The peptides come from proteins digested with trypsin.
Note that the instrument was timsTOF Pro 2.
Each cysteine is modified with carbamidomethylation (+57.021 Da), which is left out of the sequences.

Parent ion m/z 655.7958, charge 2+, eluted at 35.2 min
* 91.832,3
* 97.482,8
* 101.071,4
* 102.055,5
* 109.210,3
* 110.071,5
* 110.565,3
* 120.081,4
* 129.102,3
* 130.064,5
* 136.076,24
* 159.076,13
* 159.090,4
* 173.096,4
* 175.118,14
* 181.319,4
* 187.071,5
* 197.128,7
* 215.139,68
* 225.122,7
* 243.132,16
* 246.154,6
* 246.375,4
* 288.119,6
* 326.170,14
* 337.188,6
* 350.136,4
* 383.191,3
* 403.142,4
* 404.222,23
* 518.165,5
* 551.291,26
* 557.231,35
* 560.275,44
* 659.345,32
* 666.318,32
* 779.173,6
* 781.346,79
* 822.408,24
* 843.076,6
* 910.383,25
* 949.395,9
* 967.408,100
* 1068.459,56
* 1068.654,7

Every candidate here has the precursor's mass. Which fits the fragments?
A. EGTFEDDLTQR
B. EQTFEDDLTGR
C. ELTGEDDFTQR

C, which is ELTGEDDFTQR.

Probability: 99%
Labelled peaks:
- Q immonium, 101.071
- a1, 102.055
- F immonium, 120.081
- int(TG), 159.076
- y1, 175.118
- int(GE), 187.071
- a2, 215.139
- b2-H2O, 225.122
- b2, 243.132
- int(TGE), 288.119
- b3-H2O, 326.170
- b4-H2O, 383.191
- int(TGED), 403.142
- y3, 404.222
- y4, 551.291
- y5, 666.318
- y6, 781.346
- y7, 910.383
- y8-H2O, 949.395
- y8, 967.408
- y9, 1068.459